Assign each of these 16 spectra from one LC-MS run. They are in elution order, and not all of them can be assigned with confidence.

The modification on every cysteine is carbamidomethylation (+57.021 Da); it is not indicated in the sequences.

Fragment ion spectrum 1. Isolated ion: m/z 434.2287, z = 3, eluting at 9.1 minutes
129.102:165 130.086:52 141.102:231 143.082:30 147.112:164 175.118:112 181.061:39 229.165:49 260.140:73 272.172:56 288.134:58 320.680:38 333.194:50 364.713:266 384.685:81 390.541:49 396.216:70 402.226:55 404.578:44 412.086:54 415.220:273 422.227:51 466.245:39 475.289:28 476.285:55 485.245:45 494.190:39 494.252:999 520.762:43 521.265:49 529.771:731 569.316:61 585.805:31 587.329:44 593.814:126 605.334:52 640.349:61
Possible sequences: {"K(gg)AGSDAAASRPR": "very high, 99%"}
Organism: Mus musculus
Observed mass: 1299.664 Da
Assigned peaks: 143.082: AA internal, 175.118: y1, 272.172: y2, 320.680: y6-NH3^2, 364.713: y7^2, 384.685: b8-H2O^2, 422.227: y8^2, 485.245: y10-H2O^2, 494.252: y10^2, 520.762: y11-H2O^2, 521.265: y11-H2O^2 isotope, 529.771: y11^2, 569.316: y5-NH3, 640.349: y6-NH3

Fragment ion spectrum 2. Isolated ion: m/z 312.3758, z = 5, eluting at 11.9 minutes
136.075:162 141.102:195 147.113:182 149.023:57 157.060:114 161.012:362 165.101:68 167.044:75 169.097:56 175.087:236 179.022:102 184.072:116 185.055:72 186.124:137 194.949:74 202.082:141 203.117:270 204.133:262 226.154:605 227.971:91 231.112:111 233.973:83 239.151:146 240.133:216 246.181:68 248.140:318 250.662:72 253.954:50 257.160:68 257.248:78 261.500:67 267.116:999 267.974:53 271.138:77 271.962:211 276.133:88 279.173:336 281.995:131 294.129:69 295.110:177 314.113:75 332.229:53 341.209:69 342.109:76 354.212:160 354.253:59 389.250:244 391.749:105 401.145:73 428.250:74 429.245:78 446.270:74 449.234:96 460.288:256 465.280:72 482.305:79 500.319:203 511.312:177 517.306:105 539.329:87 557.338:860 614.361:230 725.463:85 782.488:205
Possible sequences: {"SNNFQK(gg)PKPAKGK": "low, 60%", "SNNFQKPKPAK(gg)GK": "very low, 20%", "SNNFQKPK(gg)PAKGK": "very low, 10%"}
The site of the modification is ambiguous.
Observed mass: 1556.843 Da
Assigned peaks, assuming the first: 147.113: y1, 184.072: b2-H2O, 185.055: b2-NH3, 186.124: y2-H2O, 202.082: b2, 204.133: y2, 250.662: y5^2, 332.229: y3, 500.319: y5, 725.463: y7

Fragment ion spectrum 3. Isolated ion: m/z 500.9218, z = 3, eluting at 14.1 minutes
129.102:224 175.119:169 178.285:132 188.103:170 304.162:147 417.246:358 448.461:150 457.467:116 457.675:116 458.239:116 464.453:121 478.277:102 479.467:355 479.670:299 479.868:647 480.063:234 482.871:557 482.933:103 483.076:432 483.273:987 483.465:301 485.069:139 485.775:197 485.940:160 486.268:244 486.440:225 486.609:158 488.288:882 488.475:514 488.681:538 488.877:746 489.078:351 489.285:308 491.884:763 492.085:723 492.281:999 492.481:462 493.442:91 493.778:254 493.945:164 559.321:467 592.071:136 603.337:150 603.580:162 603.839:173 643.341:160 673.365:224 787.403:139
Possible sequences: {"NTK(gg)QQNNAALER": "very high, 99%"}
Organism: Mus musculus
Observed mass: 1499.744 Da
Assigned peaks: 175.119: y1, 188.103: a2, 304.162: y2, 417.246: y3, 458.239: b3, 488.288: y4, 559.321: y5, 643.341: y10^2, 673.365: y6, 787.403: y7

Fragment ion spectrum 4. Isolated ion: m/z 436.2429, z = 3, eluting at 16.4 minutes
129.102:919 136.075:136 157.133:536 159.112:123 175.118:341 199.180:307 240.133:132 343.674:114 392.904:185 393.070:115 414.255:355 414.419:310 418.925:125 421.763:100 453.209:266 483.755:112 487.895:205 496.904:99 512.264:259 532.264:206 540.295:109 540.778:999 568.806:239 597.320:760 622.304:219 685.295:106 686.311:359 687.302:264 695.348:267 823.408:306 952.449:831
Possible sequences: {"ILKEQK(gg)YDR": "very high, 99%"}
Organism: Mus musculus
Observed mass: 1305.707 Da
Assigned peaks: 136.075: imm(Y), 175.118: y1, 199.180: a2, 453.209: y3, 532.264: y7-NH3^2, 540.778: y7^2, 597.320: y8^2, 695.348: y4, 823.408: y5, 952.449: y6

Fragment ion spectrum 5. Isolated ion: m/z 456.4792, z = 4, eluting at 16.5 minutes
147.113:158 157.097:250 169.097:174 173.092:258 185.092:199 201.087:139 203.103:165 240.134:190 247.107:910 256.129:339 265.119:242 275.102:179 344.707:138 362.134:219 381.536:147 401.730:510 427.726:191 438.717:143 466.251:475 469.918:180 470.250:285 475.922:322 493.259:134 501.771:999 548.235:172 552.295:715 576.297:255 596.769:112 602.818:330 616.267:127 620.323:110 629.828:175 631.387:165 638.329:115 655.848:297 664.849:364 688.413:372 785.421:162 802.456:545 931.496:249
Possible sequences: {"EYSPAATTAENGGGK(gg)KK": "low, 55%", "EYSPAATTAENGGGKK(gg)K": "very low, 35%", "EYSPAATTAENGGGKKK(gg)": "very low, 5%"}
The site of the modification is ambiguous.
Organism: Mus musculus
Observed mass: 1821.888 Da
Assigned peaks, assuming the first: 147.113: y1, 157.097: SP-CO internal, 169.097: PA internal, 173.092: AT internal, 185.092: SP internal, 201.087: AE internal, 203.103: TT internal, 240.134: PAA internal, 256.129: SPA internal, 265.119: a2, 275.102: b2-H2O, 344.707: y6^2, 362.134: b3-H2O, 401.730: y7^2, 466.251: y8^2, 493.259: y9-NH3^2, 501.771: y9^2, 548.235: b5, 552.295: y10^2, 602.818: y11^2, 629.828: y12-NH3^2, 631.387: y5, 638.329: y12^2, 664.849: y13-H2O^2, 688.413: y6, 785.421: y7-NH3, 802.456: y7, 931.496: y8

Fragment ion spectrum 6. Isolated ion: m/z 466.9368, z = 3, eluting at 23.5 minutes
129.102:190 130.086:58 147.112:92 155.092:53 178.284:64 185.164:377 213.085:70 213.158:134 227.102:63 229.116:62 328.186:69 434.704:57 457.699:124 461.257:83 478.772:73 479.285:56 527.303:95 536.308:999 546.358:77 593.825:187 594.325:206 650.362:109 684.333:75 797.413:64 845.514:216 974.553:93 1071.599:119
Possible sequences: {"VLDPEGK(gg)GTIKK": "high, 95%"}
Observed mass: 1397.789 Da
Assigned peaks: 129.102: y1-H2O, 130.086: y1-NH3, 147.112: y1, 185.164: a2, 213.085: DP internal, 213.158: b2, 227.102: PE internal, 229.116: LD internal, 328.186: b3, 461.257: p-NH3^3, 478.772: y8-H2O^2, 527.303: y9-H2O^2, 536.308: y9^2, 546.358: y5, 593.825: y10^2, 594.325: y10^2 isotope, 650.362: y11^2, 845.514: y7, 974.553: y8, 1071.599: y9

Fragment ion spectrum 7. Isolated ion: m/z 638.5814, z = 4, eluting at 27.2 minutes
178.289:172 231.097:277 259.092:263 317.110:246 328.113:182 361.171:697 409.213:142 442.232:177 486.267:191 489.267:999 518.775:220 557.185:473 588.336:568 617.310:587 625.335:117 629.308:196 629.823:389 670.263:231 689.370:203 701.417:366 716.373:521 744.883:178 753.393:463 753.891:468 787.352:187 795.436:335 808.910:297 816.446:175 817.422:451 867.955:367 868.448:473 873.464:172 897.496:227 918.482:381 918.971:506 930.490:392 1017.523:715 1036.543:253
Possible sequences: {"TREVMVTTQEQTHISHEQIRK": "high, 90%"}
Organism: Mus musculus
Observed mass: 2550.296 Da
Assigned peaks: 409.213: b7^2, 486.267: b4, 617.310: b5, 716.373: b6, 744.883: y12-NH3^2, 753.393: y12^2, 753.891: y12^2 isotope, 808.910: y13-NH3^2, 817.422: b7, 867.955: y14^2, 897.496: y7, 918.482: b8

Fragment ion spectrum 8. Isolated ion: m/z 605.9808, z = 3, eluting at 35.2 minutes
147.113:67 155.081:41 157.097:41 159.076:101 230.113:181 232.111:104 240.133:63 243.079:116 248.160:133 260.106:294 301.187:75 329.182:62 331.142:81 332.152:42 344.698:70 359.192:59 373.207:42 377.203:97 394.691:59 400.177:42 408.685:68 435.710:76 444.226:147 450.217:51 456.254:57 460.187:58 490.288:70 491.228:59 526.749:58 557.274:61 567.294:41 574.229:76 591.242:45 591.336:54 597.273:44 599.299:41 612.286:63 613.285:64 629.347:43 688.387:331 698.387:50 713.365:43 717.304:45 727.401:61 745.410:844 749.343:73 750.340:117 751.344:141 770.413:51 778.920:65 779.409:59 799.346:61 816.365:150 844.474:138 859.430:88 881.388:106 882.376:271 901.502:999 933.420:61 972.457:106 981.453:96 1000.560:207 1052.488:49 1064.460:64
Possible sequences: {"VCAENK(gg)VGVGPTIETK": "very high, 99%"}
Organism: Mus musculus
Observed mass: 1814.921 Da
Assigned peaks: 147.113: y1, 155.081: GP internal, 157.097: VG internal, 232.111: a2, 248.160: y2, 260.106: b2, 331.142: b3, 344.698: y6^2, 359.192: y3-H2O, 373.207: y7^2, 377.203: y3, 400.177: b6-NH3^2, 408.685: b6^2, 456.254: NK(gg)V internal, 460.187: b4, 490.288: y4, 574.229: b5, 591.336: y5, 688.387: y6, 727.401: y7-H2O, 745.410: y7, 770.413: y14-NH3^2, 778.920: y14^2, 799.346: b6-NH3, 816.365: b6, 844.474: y8, 901.502: y9, 972.457: b8, 1000.560: y10

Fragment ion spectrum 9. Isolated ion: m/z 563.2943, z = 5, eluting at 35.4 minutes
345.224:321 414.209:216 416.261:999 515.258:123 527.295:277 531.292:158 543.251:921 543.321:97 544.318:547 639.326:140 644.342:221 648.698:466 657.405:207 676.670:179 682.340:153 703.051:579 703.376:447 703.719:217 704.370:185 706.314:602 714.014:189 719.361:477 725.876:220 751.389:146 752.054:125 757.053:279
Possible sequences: {"RQEEYYGYRPK(gg)KDTVQIQAGLR": "low, 45%", "RQEEYYGYRPKK(gg)DTVQIQAGLR": "low, 45%"}
The site of the modification is ambiguous.
Organism: Mus musculus
Observed mass: 2811.435 Da
Assigned peaks, assuming the first: 345.224: y3, 414.209: b3, 416.261: y4, 515.258: a4, 527.295: y5-NH3, 543.251: b4, 544.318: y5, 648.698: y16^3, 657.405: y6, 676.670: b15^3, 703.051: y17^3, 706.314: b5, 719.361: b16^3, 757.053: b17^3

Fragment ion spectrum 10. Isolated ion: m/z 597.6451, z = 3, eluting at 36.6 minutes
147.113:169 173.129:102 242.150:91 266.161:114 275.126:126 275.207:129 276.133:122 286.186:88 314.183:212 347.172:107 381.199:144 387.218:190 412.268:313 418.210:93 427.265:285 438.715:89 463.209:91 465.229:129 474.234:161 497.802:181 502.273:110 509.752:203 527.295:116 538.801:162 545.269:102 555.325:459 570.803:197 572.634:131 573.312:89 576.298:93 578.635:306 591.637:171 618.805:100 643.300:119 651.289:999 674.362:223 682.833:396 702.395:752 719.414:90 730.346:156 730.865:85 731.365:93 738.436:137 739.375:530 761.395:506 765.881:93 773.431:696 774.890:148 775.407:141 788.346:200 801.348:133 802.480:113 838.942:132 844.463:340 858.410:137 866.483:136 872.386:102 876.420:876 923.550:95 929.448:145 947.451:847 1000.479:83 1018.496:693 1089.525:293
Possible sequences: {"K(gg)AIGAFAAADSFDHKK": "very high, 99%"}
Organism: Mus musculus
Observed mass: 1789.913 Da
Assigned peaks: 147.113: y1, 242.150: AIG internal, 266.161: HK internal, 275.207: y2, 276.133: GAF internal, 286.186: a2, 314.183: b2, 347.172: GAFA internal, 381.199: y6^2, 387.218: b7^2, 412.268: y3, 427.265: b3, 438.715: y7^2, 465.229: y8-H2O^2, 474.234: y8^2, 509.752: y9^2, 527.295: y4, 545.269: y10^2, 555.325: b5, 591.637: p-H2O^3, 618.805: y11^2, 674.362: y5, 682.833: y13^2, 702.395: b6, 730.865: y14-NH3^2, 731.365: y14-NH3^2 isotope, 739.375: y14^2, 761.395: y6, 765.881: y15-H2O^2, 773.431: b7, 774.890: y15^2, 844.463: b8, 858.410: y7-H2O, 876.420: y7, 929.448: y8-H2O, 947.451: y8, 1000.479: y9-H2O, 1018.496: y9, 1089.525: y10

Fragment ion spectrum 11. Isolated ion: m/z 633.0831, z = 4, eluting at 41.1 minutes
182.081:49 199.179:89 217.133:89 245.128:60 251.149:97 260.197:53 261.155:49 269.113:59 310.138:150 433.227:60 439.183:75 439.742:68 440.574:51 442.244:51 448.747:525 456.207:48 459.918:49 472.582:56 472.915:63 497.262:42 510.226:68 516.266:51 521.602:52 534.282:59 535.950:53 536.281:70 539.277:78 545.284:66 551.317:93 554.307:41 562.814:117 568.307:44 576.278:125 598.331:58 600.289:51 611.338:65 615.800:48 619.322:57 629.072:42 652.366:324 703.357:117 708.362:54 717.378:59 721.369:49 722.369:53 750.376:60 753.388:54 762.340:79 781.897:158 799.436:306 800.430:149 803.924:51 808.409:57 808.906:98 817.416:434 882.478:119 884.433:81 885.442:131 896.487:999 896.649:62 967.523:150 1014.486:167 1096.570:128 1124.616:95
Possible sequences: {"KLRPGSGGEK(gg)PPDEAPFTYQLK": "high, 90%"}
Organism: Mus musculus
Observed mass: 2528.303 Da
Assigned peaks: 217.133: PF-CO internal, 245.128: PF internal, 260.197: y2, 310.138: PPD internal, 433.227: b9-NH3^2, 439.183: PPDE internal, 439.742: y7-H2O^2, 448.747: y7^2, 521.602: b14^3, 545.284: b15^3, 551.317: y4, 562.814: b10^2, 611.338: b11^2, 652.366: y5, 703.357: y12^2, 717.378: b13^2, 750.376: PFTYQL internal, 781.897: b14^2, 799.436: y6, 808.409: b15-H2O^2, 808.906: b15-NH3^2, 817.416: b15^2, 882.478: b9, 896.487: y7, 967.523: y8, 1096.570: y9, 1124.616: b10

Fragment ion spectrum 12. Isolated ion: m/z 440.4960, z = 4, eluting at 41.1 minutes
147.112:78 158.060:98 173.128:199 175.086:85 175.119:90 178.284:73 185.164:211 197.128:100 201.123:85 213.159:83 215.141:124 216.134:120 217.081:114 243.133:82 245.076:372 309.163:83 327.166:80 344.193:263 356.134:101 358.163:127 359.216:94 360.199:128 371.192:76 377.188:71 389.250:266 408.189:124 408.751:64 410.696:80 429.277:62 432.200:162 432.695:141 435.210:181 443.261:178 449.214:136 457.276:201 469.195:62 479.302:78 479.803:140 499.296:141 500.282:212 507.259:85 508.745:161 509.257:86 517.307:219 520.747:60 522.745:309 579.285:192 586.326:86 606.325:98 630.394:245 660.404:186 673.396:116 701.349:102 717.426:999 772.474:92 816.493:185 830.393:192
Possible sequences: {"SKQLEDELVSLQK(gg)K": "very high, 99%"}
Organism: Mus musculus
Observed mass: 1757.955 Da
Assigned peaks: 147.112: y1, 216.134: b2, 327.166: b3-NH3, 344.193: b3, 358.163: LED internal, 359.216: y5^2, 371.192: QLE internal, 389.250: y2, 408.751: y6^2, 457.276: b4, 499.296: y3-H2O, 500.282: y3-NH3, 517.307: y3, 586.326: b5, 630.394: y4, 701.349: b6, 717.426: y5, 816.493: y6, 830.393: b7

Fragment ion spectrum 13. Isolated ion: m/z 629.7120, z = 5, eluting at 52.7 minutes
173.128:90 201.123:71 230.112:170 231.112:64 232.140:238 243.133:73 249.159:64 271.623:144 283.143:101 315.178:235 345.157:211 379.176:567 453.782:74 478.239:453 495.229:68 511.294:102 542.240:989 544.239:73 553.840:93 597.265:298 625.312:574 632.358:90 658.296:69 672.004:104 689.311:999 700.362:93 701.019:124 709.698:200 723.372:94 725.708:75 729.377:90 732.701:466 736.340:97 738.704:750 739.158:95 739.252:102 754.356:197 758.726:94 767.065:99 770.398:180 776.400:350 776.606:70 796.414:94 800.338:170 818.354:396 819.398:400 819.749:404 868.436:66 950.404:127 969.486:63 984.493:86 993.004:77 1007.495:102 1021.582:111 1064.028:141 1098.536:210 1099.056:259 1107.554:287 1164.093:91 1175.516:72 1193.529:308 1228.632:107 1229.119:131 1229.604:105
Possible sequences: {"TQQHYYEKDPKRIYYLSLEFYM(ox)GR": "very high, 99%"}
Observed mass: 3143.524 Da
Assigned peaks: 173.128: LS-CO internal, 201.123: LS internal, 230.112: b2, 232.140: y2, 243.133: LE internal, 271.623: y4^2, 315.178: y3-CH4SO, 345.157: y5^2, 379.176: y3, 478.239: y4-CH4SO, 495.229: b4, 542.240: y4, 597.265: b9^2, 625.312: y5-CH4SO, 658.296: b5, 672.004: b15^3, 689.311: y5, 709.698: b16^3, 738.704: b17^3, 754.356: y6-CH4SO, 776.400: b18^3, 800.338: y6-H2O, 818.354: y6, 868.436: b20^3, 950.404: b7, 1007.495: b15^2, 1064.028: b16^2, 1098.536: b17-H2O^2, 1099.056: b17-NH3^2, 1107.554: b17^2, 1164.093: b18^2, 1175.516: b9-H2O, 1193.529: b9, 1228.632: b19^2

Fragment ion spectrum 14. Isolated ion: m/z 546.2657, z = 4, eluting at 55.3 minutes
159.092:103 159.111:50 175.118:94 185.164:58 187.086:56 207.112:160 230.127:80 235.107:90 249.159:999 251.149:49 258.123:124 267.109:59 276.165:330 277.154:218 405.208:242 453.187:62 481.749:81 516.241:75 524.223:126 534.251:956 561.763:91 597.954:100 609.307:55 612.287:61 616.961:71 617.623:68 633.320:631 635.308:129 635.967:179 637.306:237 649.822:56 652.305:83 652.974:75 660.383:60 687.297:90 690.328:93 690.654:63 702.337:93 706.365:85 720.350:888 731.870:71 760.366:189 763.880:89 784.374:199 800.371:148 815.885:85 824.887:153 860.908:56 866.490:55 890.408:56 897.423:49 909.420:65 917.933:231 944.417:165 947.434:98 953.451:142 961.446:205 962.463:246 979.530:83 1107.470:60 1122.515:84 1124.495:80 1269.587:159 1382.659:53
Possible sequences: {"LYAWEHIFCK(gg)SVEETR": "very high, 99%"}
Organism: Mus musculus
Observed mass: 2181.034 Da
Assigned peaks: 159.092: imm(W), 175.118: y1, 207.112: YA-CO internal, 230.127: AW-CO internal, 235.107: YA internal, 249.159: a2, 251.149: HI internal, 258.123: AW internal, 267.109: EH internal, 276.165: y2, 277.154: b2, 405.208: y3, 453.187: WEH internal, 481.749: y7^2, 516.241: y4-H2O, 524.223: AWEH internal, 534.251: y4, 561.763: y8^2, 612.287: y13^3, 633.320: y5, 635.967: y14^3, 690.328: y15^3, 702.337: y6-H2O, 720.350: y6, 760.366: y11^2, 800.371: b6, 815.885: b12-H2O^2, 824.887: b12^2, 909.420: y13-NH3^2, 917.933: y13^2, 953.451: y14^2, 1122.515: y8, 1269.587: y9, 1382.659: y10

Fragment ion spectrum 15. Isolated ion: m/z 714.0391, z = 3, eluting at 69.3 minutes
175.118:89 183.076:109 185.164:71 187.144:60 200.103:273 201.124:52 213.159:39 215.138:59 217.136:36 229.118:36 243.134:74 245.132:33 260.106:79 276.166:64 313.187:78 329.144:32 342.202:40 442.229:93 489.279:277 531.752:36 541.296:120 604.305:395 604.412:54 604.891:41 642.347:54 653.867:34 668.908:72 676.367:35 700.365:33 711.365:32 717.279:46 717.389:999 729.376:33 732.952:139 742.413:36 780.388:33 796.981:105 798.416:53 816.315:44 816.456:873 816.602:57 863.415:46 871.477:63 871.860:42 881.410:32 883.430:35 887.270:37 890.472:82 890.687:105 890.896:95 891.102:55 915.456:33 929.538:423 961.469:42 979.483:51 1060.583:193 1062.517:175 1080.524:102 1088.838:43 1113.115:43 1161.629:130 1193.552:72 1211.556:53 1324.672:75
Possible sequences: {"AQIEVTSSYTMLVIDNVTR": "very high, 99%"}
Organism: Mus musculus
Observed mass: 2139.095 Da
Assigned peaks: 175.118: y1, 183.076: b2-NH3, 185.164: LV-CO internal, 200.103: b2, 201.124: VT internal, 213.159: LV internal, 215.138: IE-CO internal, 217.136: ML-CO internal, 229.118: EV internal, 243.134: IE internal, 245.132: ML internal, 276.166: y2, 313.187: b3, 329.144: DNV internal, 342.202: IEV internal, 442.229: b4, 489.279: y4, 541.296: b5, 604.305: y5, 642.347: b6, 700.365: y6-NH3, 711.365: b7-H2O, 717.389: y6, 729.376: b7, 816.456: y7, 929.538: y8, 961.469: b9-H2O, 979.483: b9, 1060.583: y9, 1062.517: b10-H2O, 1080.524: b10, 1161.629: y10, 1193.552: b11-H2O, 1211.556: b11, 1324.672: y11

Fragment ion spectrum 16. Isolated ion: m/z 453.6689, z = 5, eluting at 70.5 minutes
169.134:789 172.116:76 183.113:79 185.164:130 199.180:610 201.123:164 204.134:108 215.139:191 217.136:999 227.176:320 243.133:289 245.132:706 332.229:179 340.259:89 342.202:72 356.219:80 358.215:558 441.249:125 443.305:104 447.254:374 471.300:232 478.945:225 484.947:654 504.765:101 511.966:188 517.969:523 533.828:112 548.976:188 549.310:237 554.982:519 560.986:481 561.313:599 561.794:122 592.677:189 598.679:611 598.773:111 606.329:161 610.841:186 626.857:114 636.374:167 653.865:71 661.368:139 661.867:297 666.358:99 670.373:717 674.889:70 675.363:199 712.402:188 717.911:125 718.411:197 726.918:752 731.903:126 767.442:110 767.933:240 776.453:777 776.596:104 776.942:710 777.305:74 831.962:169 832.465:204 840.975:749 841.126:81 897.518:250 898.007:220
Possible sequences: {"LMLLLEVISGERLPRPDKGK": "high, 95%"}
Organism: Mus musculus
Observed mass: 2263.308 Da
Assigned peaks: 183.113: IS-H2O internal, 199.180: LL-CO internal, 201.123: IS internal, 204.134: y2, 215.139: LE-CO internal, 217.136: a2, 227.176: LL internal, 243.133: LE internal, 245.132: b2, 332.229: y3, 340.259: LLL internal, 342.202: LEV internal, 356.219: y9^3, 358.215: b3, 443.305: a4, 447.254: y4, 471.300: b4, 484.947: y13^3, 517.969: y14^3, 533.828: y9^2, 560.986: y15^3, 598.679: y16^3, 626.857: y11^2, 636.374: y17^3, 661.368: y12-H2O^2, 661.867: y12-NH3^2, 670.373: y12^2, 717.911: y13-H2O^2, 718.411: y13-NH3^2, 726.918: y13^2, 767.442: y14-H2O^2, 767.933: y14-NH3^2, 776.453: y14^2, 831.962: y15-H2O^2, 832.465: y15-NH3^2, 840.975: y15^2, 897.518: y16^2

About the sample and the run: Derived from Mus musculus. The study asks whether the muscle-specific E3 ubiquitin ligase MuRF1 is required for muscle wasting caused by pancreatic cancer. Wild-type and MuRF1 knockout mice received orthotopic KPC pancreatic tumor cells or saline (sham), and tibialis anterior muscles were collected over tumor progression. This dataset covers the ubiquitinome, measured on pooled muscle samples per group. Sample details: material: tibialis anterior muscle (pooled); extract: diGly (K-ε-GG) ubiquitin remnant peptide enrichment. enzyme=trypsin. Fragment spectra were generated by HCD and measured on Orbitrap Fusion Lumos.